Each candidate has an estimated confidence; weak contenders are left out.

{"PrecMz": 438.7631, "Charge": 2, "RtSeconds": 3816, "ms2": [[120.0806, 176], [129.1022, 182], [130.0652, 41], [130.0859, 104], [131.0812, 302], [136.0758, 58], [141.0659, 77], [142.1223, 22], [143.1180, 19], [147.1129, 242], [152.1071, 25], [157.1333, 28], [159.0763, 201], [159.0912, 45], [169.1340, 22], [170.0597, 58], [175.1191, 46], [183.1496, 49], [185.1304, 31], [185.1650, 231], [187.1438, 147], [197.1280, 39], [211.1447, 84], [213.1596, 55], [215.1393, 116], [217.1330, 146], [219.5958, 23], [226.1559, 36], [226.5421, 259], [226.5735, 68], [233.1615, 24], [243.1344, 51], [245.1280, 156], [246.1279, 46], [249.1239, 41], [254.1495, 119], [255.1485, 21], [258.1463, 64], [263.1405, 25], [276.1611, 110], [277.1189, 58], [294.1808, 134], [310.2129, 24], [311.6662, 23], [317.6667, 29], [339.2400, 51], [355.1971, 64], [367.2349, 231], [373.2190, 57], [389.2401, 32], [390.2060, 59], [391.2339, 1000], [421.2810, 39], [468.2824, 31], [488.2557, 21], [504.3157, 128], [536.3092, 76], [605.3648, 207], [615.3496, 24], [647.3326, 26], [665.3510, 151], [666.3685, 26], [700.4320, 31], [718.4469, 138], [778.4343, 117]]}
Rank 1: GTLTIPFK
Reliability: firm, 99%
Chemical formula: C42H69N9O11 | Monoisotopic mass: 875.5117 Da | Precursor error: -0.0 ppm | Intensity explained: 61% | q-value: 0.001 | Organism: Fervidobacterium changbaicum
Peak assignments:
147.1129	y1 +K
294.1808	y2 +F
391.2339	y3 +P
504.3157	y4 +I
605.3648	y5 +T
718.4469	y6 +L
159.0763	b2 +GT
129.1022	y1-18
130.0859	y1-17
700.4320	y6-18
141.0659	b2-18
254.1495	b3-18
355.1971	b4-18
468.2824	b5-18
131.0812	a2
183.1496	int IP-28
187.1438	int TL-28
197.1280	int TL-18
211.1447	int IP
215.1393	int TL
217.1330	int PF-28
245.1280	int PF
120.0806	immonium F

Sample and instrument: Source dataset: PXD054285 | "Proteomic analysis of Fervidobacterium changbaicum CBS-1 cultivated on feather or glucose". Sample from Fervidobacterium changbaicum. Experimental condition: strain: CBS-1; genome: CP026721. The proteins underwent trypsin digestion. These spectra were measured on Orbitrap Exploris 480.